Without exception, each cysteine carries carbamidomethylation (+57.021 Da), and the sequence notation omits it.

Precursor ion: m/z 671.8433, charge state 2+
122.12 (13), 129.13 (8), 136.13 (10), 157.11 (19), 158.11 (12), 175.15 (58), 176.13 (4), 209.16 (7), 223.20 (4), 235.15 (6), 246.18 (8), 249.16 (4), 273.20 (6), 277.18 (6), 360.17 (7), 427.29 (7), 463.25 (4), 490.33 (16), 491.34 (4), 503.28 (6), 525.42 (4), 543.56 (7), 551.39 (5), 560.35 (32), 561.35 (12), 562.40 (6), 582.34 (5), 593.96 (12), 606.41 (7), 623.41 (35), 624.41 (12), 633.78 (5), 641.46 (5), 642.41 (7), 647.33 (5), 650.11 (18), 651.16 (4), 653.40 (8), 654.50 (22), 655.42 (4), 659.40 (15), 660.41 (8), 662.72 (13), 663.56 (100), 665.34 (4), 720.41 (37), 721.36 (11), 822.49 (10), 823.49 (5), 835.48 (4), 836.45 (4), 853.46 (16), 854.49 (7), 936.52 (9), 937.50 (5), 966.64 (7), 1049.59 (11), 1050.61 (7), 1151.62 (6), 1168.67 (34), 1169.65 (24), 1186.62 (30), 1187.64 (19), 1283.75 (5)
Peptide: RHLTDTELSDR
Confidence: very high
Molecular formula: C54H91N19O21; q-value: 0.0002; Protein: 3-hydroxyacyl-CoA dehydrogenase C-terminal domain-containing protein (Tb10.70.3190, Q38BJ2); Organism: Trypanosoma brucei; Neutral mass: 1341.672 Da; Residues the ladder does not order: T4-D5, T6-E7, S9-D10
Matched peaks:
122.12 13 n/a
129.13 8 a1
136.13 10 n/a
157.11 19 y1-H2O
158.11 12 n/a
175.15 58 y1
176.13 4 n/a
209.16 7 n/a
223.20 4 n/a
235.15 6 n/a
246.18 8 n/a
249.16 4 n/a
273.20 6 y2-NH3
277.18 6 b2-NH3
360.17 7 y3-NH3
427.29 7 b7 2+
463.25 4 n/a
490.33 16 y4 or b4-H2O
491.34 4 n/a
503.28 6 n/a
525.42 4 y9 2+
543.56 7 n/a
551.39 5 n/a
560.35 32 n/a
561.35 12 n/a
562.40 6 n/a
582.34 5 n/a
593.96 12 y10 2+
606.41 7 b5-NH3
623.41 35 b5
624.41 12 b5 iso1
633.78 5 n/a
641.46 5 n/a
642.41 7 n/a
647.33 5 n/a
650.11 18 n/a
651.16 4 n/a
653.40 8 n/a
654.50 22 n/a
655.42 4 n/a
659.40 15 n/a
660.41 8 n/a
662.72 13 parent-H2O 2+
663.56 100 n/a
665.34 4 n/a
720.41 37 y6
721.36 11 y6 iso1
822.49 10 n/a
823.49 5 n/a
835.48 4 n/a
836.45 4 b7-NH3
853.46 16 b7
854.49 7 b7 iso1
936.52 9 y8
937.50 5 y8 iso1
966.64 7 b8
1049.59 11 y9
1050.61 7 y9 iso1
1151.62 6 b10-NH3
1168.67 34 b10
1169.65 24 n/a
1186.62 30 y10
1187.64 19 y10 iso1
1283.75 5 n/a

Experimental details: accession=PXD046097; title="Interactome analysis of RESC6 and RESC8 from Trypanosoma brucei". Source species: Trypanosoma brucei. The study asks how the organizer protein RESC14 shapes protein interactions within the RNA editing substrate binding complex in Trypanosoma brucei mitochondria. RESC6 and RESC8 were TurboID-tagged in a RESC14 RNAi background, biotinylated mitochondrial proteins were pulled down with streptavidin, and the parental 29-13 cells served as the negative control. Conditions of this sample: strain: procyclic form 29-13; material: mitochondrial extract; extract: streptavidin pulldown of biotinylated proteins; genotype: RESC6-TurboID, RESC14 RNAi. Protease: trypsin. Fragmentation was carried out by HCD, with Orbitrap Fusion Lumos as the instrument. Fragment tolerance: 0.5 m/z.